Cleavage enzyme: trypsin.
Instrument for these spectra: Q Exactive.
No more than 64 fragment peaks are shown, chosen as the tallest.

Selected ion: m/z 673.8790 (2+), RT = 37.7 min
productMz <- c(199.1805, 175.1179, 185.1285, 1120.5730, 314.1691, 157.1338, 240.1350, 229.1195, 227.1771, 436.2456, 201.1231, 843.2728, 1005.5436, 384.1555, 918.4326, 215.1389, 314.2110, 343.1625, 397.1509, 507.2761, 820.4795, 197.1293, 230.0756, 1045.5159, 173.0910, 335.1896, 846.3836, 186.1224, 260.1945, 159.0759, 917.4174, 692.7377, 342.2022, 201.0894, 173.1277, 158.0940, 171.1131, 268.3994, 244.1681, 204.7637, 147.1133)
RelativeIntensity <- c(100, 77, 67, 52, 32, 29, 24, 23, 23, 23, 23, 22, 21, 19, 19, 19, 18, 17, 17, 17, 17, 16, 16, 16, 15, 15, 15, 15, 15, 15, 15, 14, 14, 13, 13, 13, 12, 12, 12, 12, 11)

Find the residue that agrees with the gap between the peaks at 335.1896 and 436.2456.
The two peaks differ by 101.0560; this matches threonine (T), residue mass 101.0477.

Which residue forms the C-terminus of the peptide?
That is lysine (K).

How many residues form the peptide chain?
Length: 14 residues.

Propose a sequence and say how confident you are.
LLDGGATVIATTSK
Estimated probability: 99%
Alternative assignments: -

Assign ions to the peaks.
147.1133 [y1]; 199.1805 [a2]; 227.1771 [b2]; 230.0756 [int. DGG]; 314.2110 [a3]; 335.1896 [y3]; 342.2022 [b3]; 343.1625 [int. LDGG]; 436.2456 [y4]; 507.2761 [y5]; 820.4795 [y8]; 1005.5436 [y11]; 1120.5730 [y12]

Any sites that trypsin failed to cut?
None.